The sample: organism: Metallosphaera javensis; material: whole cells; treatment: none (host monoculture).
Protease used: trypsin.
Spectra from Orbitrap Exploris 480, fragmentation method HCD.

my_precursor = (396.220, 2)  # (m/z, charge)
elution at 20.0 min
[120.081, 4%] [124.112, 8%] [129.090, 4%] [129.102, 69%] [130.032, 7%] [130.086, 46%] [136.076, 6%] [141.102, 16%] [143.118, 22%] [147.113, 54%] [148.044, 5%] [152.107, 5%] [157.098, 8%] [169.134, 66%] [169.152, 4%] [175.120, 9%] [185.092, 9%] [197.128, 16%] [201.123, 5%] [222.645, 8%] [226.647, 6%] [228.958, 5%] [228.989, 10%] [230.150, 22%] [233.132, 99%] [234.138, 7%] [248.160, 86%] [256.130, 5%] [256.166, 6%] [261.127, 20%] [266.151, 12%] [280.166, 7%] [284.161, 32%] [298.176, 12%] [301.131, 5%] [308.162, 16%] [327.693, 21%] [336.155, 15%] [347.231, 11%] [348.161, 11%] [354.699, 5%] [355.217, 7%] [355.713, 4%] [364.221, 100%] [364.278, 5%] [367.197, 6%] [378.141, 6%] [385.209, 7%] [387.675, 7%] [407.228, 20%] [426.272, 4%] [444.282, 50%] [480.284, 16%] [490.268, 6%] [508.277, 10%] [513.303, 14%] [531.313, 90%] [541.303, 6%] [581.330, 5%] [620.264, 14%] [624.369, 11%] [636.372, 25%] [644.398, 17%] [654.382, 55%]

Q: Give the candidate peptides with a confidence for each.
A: M(ox)ISPVTK (99%)

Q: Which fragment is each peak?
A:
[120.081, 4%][?] [124.112, 8%][?] [129.090, 4%][?] [129.102, 69%][y1-H2O] [130.032, 7%][?] [130.086, 46%][y1-NH3] [136.076, 6%][?] [141.102, 16%][?] [143.118, 22%][?] [147.113, 54%][y1] [148.044, 5%][?] [152.107, 5%][?] [157.098, 8%][internal SP-CO] [169.134, 66%][?] [169.152, 4%][?] [175.120, 9%][?] [185.092, 9%][internal SP] [197.128, 16%][b2-CH4SO] [201.123, 5%][internal IS] [222.645, 8%][y4²⁺] [226.647, 6%][?] [228.958, 5%][?] [228.989, 10%][?] [230.150, 22%][y2-H2O] [233.132, 99%][a2] [234.138, 7%][?] [248.160, 86%][y2] [256.130, 5%][?] [256.166, 6%][?] [261.127, 20%][b2] [266.151, 12%][?] [280.166, 7%][internal ISP-H2O] [284.161, 32%][b3-CH4SO] [298.176, 12%][internal ISP] [301.131, 5%][?] [308.162, 16%][?] [327.693, 21%][?] [336.155, 15%][?] [347.231, 11%][y3] [348.161, 11%][b3] [354.699, 5%][?] [355.217, 7%][?] [355.713, 4%][?] [364.221, 100%][prec-CH4SO²⁺] [364.278, 5%][?] [367.197, 6%][?] [378.141, 6%][?] [385.209, 7%][internal SPVT] [387.675, 7%][?] [407.228, 20%][?] [426.272, 4%][y4-H2O] [444.282, 50%][y4] [480.284, 16%][b5-CH4SO] [490.268, 6%][?] [508.277, 10%][?] [513.303, 14%][y5-H2O] [531.313, 90%][y5] [541.303, 6%][?] [581.330, 5%][b6-CH4SO] [620.264, 14%][?] [624.369, 11%][?] [636.372, 25%][?] [644.398, 17%][y6] [654.382, 55%][?]